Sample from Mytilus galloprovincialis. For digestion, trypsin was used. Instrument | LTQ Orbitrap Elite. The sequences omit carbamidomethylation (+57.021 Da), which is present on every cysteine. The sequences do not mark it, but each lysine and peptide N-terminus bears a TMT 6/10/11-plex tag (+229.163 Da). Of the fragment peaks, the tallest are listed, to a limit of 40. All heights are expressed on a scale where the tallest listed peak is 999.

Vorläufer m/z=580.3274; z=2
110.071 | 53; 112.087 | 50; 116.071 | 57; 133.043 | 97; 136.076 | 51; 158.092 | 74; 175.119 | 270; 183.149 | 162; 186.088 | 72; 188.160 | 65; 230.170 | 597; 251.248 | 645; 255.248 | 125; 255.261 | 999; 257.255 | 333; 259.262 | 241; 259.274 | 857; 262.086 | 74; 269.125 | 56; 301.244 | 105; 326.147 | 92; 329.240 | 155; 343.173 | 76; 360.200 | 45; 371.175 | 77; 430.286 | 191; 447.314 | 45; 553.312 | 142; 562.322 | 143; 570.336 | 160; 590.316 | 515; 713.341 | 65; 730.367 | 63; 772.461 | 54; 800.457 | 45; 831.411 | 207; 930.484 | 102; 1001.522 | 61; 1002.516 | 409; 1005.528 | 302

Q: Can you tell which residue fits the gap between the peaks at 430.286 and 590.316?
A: gap=160.030; residue=cysteine (C) with carbamidomethylation; residue mass=160.031

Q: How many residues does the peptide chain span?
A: 8 residues long.

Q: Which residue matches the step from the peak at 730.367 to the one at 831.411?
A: Gap: 101.044 | Match: threonine (T) | Residue mass: 101.048

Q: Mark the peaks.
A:
175.119 y1 +R
360.200 y3 +GQ
570.336 y5 +PI
730.367 y6 +C
831.411 y7 +T
329.240 b1 +V
430.286 b2 +T
590.316 b3 +C
800.457 b5 +PI
158.092 y1-NH3
343.173 y3-NH3
553.312 y5-NH3
713.341 y6-NH3
301.244 a1
562.322 a3
772.461 a5
371.175 int CPI
112.087 imm(R-NH3)
133.043 imm(C(cam))
230.170 tag ion

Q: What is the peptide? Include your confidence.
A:
* VTCPIGQR (high)

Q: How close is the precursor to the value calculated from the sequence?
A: The m/z calculates to 580.3264, so the error is +1.7 ppm.

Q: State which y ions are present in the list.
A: y1, y3, y5, y6 and y7.

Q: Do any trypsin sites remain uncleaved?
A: None were missed.